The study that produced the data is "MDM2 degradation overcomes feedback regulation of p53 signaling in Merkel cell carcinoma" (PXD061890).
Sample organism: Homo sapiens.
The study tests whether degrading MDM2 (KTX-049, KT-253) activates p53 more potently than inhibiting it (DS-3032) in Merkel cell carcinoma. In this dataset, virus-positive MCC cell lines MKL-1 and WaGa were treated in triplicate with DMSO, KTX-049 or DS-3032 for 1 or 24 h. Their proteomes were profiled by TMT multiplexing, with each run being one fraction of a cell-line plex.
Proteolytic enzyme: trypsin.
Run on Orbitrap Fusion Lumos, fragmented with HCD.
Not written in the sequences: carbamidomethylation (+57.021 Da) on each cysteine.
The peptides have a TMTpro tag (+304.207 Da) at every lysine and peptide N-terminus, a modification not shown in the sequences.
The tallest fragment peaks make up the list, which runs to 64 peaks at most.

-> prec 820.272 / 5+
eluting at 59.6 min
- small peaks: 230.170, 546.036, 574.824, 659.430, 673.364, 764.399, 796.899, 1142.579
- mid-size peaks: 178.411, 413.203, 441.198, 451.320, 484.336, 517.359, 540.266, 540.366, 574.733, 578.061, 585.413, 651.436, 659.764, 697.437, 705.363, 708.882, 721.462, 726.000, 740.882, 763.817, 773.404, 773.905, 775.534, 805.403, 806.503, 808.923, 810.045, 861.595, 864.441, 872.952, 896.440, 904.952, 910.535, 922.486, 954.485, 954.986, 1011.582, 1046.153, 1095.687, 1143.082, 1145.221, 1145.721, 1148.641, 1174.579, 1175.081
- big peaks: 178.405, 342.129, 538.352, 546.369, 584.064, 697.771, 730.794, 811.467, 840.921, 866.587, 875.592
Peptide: KKPALVSIPEDVVQAEAGGM[Oxidation]HTVCLSK - 99%
Modified residues: oxidation on M20
Calculated mass: 4096.3171 Da
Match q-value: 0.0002
Protein's organism: Homo sapiens
Precursor neutral mass: 4096.324 Da
Order taken from the database: K1-K2, P3-L5, P9-E10, G18-M20
Ions assigned: internal PED = 342.129, internal PEDV = 441.198, y1 = 451.320, b5(3+) = 484.336, b6(3+) = 517.359, y2 = 538.352, internal PEDVV = 540.266, b7(3+) = 546.369, y7(2+) = 574.824, b8(3+) = 584.064, b2(2+) = 585.413, y3 = 651.436, b10(3+) = 659.430, b10(3+) M+1 = 659.764, y10-CH4SO(2+) = 673.364, b11(3+) = 697.771, y10(2+) = 705.363, y11-CH4SO(2+) = 708.882, b5(2+) = 726.000, b12(3+) = 730.794, y11(2+) = 740.882, b13(3+) = 763.817, y12-CH4SO(2+) = 773.404, y12-CH4SO(2+) M+1 = 773.905, b6(2+) = 775.534, y12(2+) = 805.403, b14(3+) = 806.503, y13-CH4SO(2+) = 808.923, b7-H2O(2+) = 810.045, y4 = 811.467, y13(2+) = 840.921, b8-H2O(2+) = 866.587, y14-CH4SO(2+) = 872.952, b8(2+) = 875.592, y14-NH3(2+) = 896.440, y14(2+) = 904.952, y5 = 910.535, y15-CH4SO(2+) = 922.486, y15(2+) = 954.485, y15(2+) M+1 = 954.986, y6 = 1011.582, b11(2+) = 1046.153, b12(2+) = 1095.687, y19-CH4SO(2+) = 1142.579, y19-CH4SO(2+) M+1 = 1143.082, b13(2+) = 1145.221, b13(2+) M+1 = 1145.721, y7 = 1148.641, y19(2+) = 1174.579, y19(2+) M+1 = 1175.081